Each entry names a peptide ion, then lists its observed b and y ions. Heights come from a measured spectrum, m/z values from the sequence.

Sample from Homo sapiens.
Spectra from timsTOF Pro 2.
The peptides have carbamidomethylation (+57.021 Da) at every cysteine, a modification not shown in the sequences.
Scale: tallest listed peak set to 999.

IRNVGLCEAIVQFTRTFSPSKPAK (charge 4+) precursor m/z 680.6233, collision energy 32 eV
315.2027/247 = y3
384.2354/237 = b3
443.2976/259 = y4
471.7449/269 = b8^2
483.3038/237 = b4
507.2635/999 = b9^2
540.3253/338 = b5
563.8055/306 = b10^2
610.3433/197 = y11^2
613.3397/269 = b11^2
627.3824/215 = y6
653.4093/335 = b6
683.8775/259 = y12^2
714.4145/197 = y7
747.9068/644 = y13^2
797.4410/464 = y14^2
813.4399/254 = b7
853.9830/215 = y15^2
861.4828/91 = y8
879.4776/222 = b15^2
889.5016/232 = y16^2
942.4825/266 = b8
954.0229/173 = y17^2
962.5306/178 = y9
1013.5197/111 = b9
1034.0382/244 = y18^2
1095.5780/150 = b19^2
1126.6038/84 = b10
1225.6721/62 = b11

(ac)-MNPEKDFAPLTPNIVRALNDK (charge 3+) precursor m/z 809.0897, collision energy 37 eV
376.1827/650 = y3
536.7421/660 = b9^2
560.3038/360 = y5
570.3302/999 = y10^2
620.8541/439 = y11^2
642.2916/291 = b5
725.9225/307 = y13^2
757.3185/412 = b6
761.4410/465 = y14^2
834.9752/555 = y15^2
892.4887/576 = y16^2
904.3869/322 = b7
956.5362/380 = y17^2
975.4241/650 = b8
1025.5431/360 = b18^2
1069.5839/391 = y19^2
1139.6531/354 = y10
1140.0781/428 = b20^2
1185.5609/513 = b10
1240.7008/238 = y11
1286.6085/285 = b11

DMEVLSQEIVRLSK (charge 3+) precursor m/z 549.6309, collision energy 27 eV
247.0747/743 = b2
347.2289/409 = y3
376.1173/999 = b3
475.1857/330 = b4
530.3115/787 = y9^2
586.8535/600 = y10^2
636.3877/615 = y11^2
700.9090/930 = y12^2
715.4825/413 = y6
844.5251/374 = y7
1059.6157/236 = y9

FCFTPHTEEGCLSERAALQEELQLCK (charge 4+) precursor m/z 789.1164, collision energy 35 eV
307.1435/407 = y2
308.1064/441 = b2
395.6707/507 = b6^2
420.2275/581 = y3
455.1747/166 = b3
510.7158/434 = b8^2
524.2606/445 = y8^2
548.2861/503 = y4
556.2224/159 = b4
603.7479/260 = b10^2
661.3702/279 = y5
790.3341/213 = b6
790.4128/271 = y6
794.4116/205 = y13^2
837.9276/310 = y14^2
894.4697/325 = y15^2
919.4553/213 = y7
926.3931/182 = b15^2
974.4850/275 = y16^2
997.4302/356 = b17^2
1002.9957/461 = y17^2
1020.4244/321 = b8
1047.5139/287 = y8
1053.9722/999 = b18^2
1067.5170/85 = y18^2
1132.0383/271 = y19^2
1160.5980/159 = y9
1182.5228/465 = b20^2
1299.6179/260 = y22^2
1303.5862/403 = b22^2

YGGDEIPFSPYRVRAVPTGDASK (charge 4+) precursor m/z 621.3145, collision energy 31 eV
221.0921/425 = b2
234.1448/279 = y2
239.1188/354 = y5^2
278.1135/433 = b3
305.1819/466 = y3
393.1405/466 = b4
522.1830/450 = b5
635.2672/358 = b6
675.3308/333 = y7
774.3992/999 = y8
802.4312/558 = y15^2
875.9654/408 = y16^2
924.4918/874 = y17^2
981.0338/470 = y18^2
1045.5551/366 = y19^2
1089.5343/375 = b20^2
1103.0686/437 = y20^2
1125.0530/187 = b21^2

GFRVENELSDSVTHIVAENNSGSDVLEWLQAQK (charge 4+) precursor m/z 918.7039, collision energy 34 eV
275.1714/452 = y2
346.2085/649 = y3
474.2671/999 = y4
508.2822/583 = y8^2
587.3511/321 = y5
615.3299/467 = y10^2
617.7886/579 = b11^2
687.3566/470 = y12^2
773.4305/518 = y6
842.9181/343 = b15^2
844.9155/292 = y15^2
892.4523/456 = b16^2
902.4730/616 = y7
927.9709/496 = b17^2
992.4922/445 = b18^2
1015.5571/631 = y8
1049.5137/478 = b19^2
1106.5350/554 = b20^2
1114.6255/98 = y9
1147.5378/317 = b10
1150.0511/230 = b21^2
1178.5619/230 = b22^2
1219.6191/299 = y22^2
1222.0779/69 = b23^2
1229.6525/303 = y10
1234.5698/69 = b11
1279.5913/343 = b24^2
1316.6844/197 = y11
1320.6487/427 = y24^2
1329.1255/222 = b25^2
1373.7059/95 = y12
1385.6676/277 = b26^2
1450.1888/182 = b27^2

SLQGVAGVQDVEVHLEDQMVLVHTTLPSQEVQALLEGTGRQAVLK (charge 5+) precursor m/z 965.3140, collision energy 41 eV
260.1969/968 = y2
329.1819/478 = b3
386.2034/434 = b4
485.2718/894 = b5
556.3090/670 = b6
586.3433/682 = y11^2
613.3304/707 = b7
712.3988/304 = b8
771.4835/453 = y7
929.5527/428 = y9
964.0340/279 = y18^2
1012.5604/881 = y19^2
1054.5527/273 = b11
1069.1024/689 = y20^2
1124.5675/999 = b21^2
1171.6793/261 = y11

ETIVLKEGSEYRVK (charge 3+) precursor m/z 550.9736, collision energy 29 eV
231.0975/100 = b2
246.1812/70 = y2
283.1765/206 = y4^2
344.1816/99 = b3
347.6978/64 = y5^2
391.2138/43 = y6^2
402.2823/115 = y3
419.7245/155 = y7^2
443.2500/169 = b4
484.2458/217 = y8^2
548.2933/756 = y9^2
565.3456/206 = y4
604.8353/821 = y10^2
654.3695/999 = y11^2
694.3882/166 = y5
703.3698/90 = b12^2
710.9116/550 = y12^2
752.9039/127 = b13^2
761.4354/119 = y13^2
781.4203/52 = y6
813.4716/23 = b7
838.4418/212 = y7
870.4931/81 = b8
967.4843/319 = y8
1095.5793/158 = y9
1208.6633/62 = y10
1307.7318/45 = y11

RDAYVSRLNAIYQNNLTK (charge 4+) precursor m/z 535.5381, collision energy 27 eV
343.1725/97 = b3
361.2445/240 = y3
440.7298/60 = y7^2
475.2875/146 = y4
481.2643/199 = b8^2
506.2358/45 = b4
538.2858/467 = b9^2
573.8044/999 = b10^2
589.3304/151 = y5
605.3042/77 = b5
630.3464/387 = b11^2
711.8781/170 = b12^2
717.3890/224 = y6
767.9205/181 = y13^2
775.9073/170 = b13^2
832.9288/167 = b14^2
880.4523/353 = y7
889.9503/141 = b15^2